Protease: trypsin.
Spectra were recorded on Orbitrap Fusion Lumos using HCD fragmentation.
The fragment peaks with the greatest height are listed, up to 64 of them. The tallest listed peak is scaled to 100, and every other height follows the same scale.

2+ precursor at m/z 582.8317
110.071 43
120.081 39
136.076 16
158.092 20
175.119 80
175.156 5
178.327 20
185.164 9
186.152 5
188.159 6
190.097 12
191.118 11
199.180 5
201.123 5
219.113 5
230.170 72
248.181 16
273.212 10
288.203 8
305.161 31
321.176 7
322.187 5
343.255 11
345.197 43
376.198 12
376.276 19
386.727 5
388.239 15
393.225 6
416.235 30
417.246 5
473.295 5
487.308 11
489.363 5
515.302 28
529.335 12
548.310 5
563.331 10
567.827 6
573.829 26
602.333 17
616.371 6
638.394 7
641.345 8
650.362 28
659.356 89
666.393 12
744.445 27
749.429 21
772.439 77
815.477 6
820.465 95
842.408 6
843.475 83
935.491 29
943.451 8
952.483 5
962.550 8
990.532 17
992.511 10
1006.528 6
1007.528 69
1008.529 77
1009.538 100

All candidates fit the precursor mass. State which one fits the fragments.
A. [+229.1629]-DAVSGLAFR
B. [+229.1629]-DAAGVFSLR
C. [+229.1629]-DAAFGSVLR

[+229.1629]-DAVSGLAFR (A).

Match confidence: 99%
Interpreted peaks: 120.08 F immonium | 158.09 y1-NH3 | 175.12 y1 | 191.12 internal AF-CO | 219.11 internal AF | 230.17 cleaved tag | 305.16 y2-NH3 | 322.19 y2 | 345.20 b1 | 376.20 y3-NH3 | 388.24 a2 | 393.23 y3 | 416.24 b2 | 487.31 a3 | 515.30 b3 | 563.33 y5 | 573.83 p-H2O^2 | 602.33 b4 | 641.35 b5-H2O | 650.36 y6 | 659.36 b5 | 744.45 a6 | 749.43 y7 | 772.44 b6 | 815.48 a7 | 820.47 y8 | 843.48 b7